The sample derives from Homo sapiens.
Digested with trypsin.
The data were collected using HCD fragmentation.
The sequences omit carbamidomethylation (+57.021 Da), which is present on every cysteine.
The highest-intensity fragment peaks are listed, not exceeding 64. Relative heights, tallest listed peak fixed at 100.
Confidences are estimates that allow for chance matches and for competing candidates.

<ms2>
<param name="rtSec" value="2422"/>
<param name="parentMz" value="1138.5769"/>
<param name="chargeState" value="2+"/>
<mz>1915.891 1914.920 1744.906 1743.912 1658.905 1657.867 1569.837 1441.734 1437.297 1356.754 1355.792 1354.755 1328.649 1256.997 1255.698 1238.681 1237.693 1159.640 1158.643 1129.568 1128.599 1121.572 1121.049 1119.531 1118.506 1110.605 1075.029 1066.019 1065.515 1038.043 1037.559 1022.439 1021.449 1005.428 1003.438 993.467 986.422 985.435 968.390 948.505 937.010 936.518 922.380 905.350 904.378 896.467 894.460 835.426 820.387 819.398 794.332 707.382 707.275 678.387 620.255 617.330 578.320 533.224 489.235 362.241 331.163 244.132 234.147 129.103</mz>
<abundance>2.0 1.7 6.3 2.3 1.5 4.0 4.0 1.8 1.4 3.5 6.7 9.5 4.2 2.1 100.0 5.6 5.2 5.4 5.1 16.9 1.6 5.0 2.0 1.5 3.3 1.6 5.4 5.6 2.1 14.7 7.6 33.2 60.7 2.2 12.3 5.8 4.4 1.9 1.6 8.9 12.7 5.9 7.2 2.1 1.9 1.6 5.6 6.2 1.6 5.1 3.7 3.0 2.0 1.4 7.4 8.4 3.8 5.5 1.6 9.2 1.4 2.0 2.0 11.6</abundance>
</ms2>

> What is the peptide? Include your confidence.
SDSDKSSSQVPPILQETDKSK (secure)

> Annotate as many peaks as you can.
234.147 is y2, 362.241 is y3, 578.320 is y5, 835.426 is y7, 948.505 is y8, 1158.643 is y10, 1255.698 is y11, 1354.755 is y12, 1569.837 is y14, 1743.912 is y16, 936.518 is y17^2, 1037.559 is y19^2, 533.224 is b5, 620.255 is b6, 707.275 is b7, 794.332 is b8, 922.380 is b9, 1021.449 is b10, 1118.506 is b11, 1328.649 is b13, 1441.734 is b14, 1914.920 is b18, 1065.515 is b20^2, 129.103 is y1-H2O, 1237.693 is y11-H2O, 1238.681 is y11-NH3, 904.378 is b9-H2O, 905.350 is b9-NH3, 1003.438 is b10-H2O, 1129.568 is precursor-H2O^2, 244.132 is internal DK, 331.163 is internal SDK, 678.387 is internal PPILQE, 1159.640 is y10+i

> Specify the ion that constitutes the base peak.
At m/z 1255.698: y11, corresponding to the last 11 residues (PPILQETDKSK), charge 1+.

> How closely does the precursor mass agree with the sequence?
Calculation gives m/z 1138.5663, hence an error of +9.4 ppm.